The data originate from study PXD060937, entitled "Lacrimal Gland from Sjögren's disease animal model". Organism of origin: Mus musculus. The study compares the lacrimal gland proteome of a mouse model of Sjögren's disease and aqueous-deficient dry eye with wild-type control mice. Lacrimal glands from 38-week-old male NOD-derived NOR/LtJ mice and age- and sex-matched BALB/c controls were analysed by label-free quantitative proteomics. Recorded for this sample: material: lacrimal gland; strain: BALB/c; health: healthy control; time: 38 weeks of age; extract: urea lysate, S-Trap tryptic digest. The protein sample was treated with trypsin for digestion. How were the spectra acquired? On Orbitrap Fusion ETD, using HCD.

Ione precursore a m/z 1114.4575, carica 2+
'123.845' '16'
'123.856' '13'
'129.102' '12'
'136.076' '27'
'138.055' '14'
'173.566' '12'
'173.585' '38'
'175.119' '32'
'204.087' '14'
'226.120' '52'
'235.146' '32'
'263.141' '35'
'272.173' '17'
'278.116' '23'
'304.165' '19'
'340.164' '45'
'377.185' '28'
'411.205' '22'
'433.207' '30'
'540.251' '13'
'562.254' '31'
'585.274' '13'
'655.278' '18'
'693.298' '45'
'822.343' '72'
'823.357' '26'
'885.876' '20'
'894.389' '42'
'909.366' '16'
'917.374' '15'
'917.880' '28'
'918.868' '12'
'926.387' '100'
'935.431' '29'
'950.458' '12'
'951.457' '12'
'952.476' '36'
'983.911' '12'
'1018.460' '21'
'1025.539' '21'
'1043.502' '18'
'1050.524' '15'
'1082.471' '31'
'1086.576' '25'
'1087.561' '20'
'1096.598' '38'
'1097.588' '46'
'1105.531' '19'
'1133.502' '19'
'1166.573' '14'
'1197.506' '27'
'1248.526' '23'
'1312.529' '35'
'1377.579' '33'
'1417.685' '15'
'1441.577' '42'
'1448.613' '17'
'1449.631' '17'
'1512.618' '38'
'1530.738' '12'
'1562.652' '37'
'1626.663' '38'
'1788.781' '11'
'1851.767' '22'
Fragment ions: 175.119 is y1 +R, 304.165 is y2 +E, 433.207 is y3 +E, 562.254 is y4 +E, 693.298 is y5 +M, 822.343 is y6 +E, 935.431 is y7 +I, 1082.471 is y8 +M[Oxidation], 1197.506 is y9 +D, 1312.529 is y10 +D, 1441.577 is y11 +E, 1512.618 is y12 +A, 1626.663 is y13 +N, 1851.767 is y15 +PQ, 926.387 is y15++, 263.141 is b2 +VY, 377.185 is b3 +N, 1018.460 is y8-CH4SO, 1248.526 is y10-CH4SO, 1448.613 is y12-CH4SO, 1562.652 is y13-CH4SO, 894.389 is y15-CH4SO++, 917.374 is y15-H2O++, 917.880 is y15-NH3++, 585.274 is b5-NH3, 235.146 is a2, 340.164 is internal NPQ, 411.205 is internal PQNA, 540.251 is internal PQNAE, 655.278 is internal PQNAED, 136.076 is Imm-Y
Best candidate: VYNPQNAEDDM[Oxidation]IEMEEER (prob. 0.99)
Mods: oxidation on M11; Bond coverage: 15 of 17; Taxon: Mus musculus